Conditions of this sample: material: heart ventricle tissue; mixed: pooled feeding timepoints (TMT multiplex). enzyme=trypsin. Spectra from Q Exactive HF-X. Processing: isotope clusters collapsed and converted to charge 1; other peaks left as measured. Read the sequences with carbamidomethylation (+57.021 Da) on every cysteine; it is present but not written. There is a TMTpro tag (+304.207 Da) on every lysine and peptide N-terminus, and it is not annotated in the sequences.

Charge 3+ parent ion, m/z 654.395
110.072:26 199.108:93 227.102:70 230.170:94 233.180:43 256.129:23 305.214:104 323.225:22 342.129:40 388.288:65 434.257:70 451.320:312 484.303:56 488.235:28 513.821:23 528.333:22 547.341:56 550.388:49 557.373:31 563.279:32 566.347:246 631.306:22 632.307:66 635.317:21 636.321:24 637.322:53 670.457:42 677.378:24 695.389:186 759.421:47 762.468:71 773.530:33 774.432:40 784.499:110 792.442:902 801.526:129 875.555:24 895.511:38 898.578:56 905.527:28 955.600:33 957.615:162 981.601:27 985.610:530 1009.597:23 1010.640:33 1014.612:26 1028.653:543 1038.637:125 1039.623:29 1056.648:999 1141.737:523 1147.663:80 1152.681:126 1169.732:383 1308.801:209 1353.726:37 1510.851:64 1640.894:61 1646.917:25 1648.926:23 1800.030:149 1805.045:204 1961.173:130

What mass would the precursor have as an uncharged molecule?
The calculation (m/z − 1.00728) × 3 returns 1960.163 Da.

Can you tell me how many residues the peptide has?
Residue count: 12.

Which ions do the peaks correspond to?
451.320	y1
566.347	y2
695.389	y3
792.442	y4
905.527	y5
801.526	b4
898.578	b5
985.610	b6
1056.648	b7
1169.732	b8
1510.851	b11
677.378	y3-H2O
774.432	y4-H2O
557.373	b2-NH3
670.457	b3-NH3
784.499	b4-NH3
484.303	b6-H2O²⁺
1038.637	b7-H2O
1039.623	b7-NH3
773.530	a4
957.615	a6
1028.653	a7
1141.737	a8
1961.173	parent
199.108	int(PE-CO)
227.102	int(PE)
256.129	int(PSA)
342.129	int(PED)
305.214	whole tag

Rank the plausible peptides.
1) RILNPSAIPEDK | secure

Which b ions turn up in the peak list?
b4, b5, b6, b7, b8 and b11.

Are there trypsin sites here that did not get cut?
missed=1; after R1.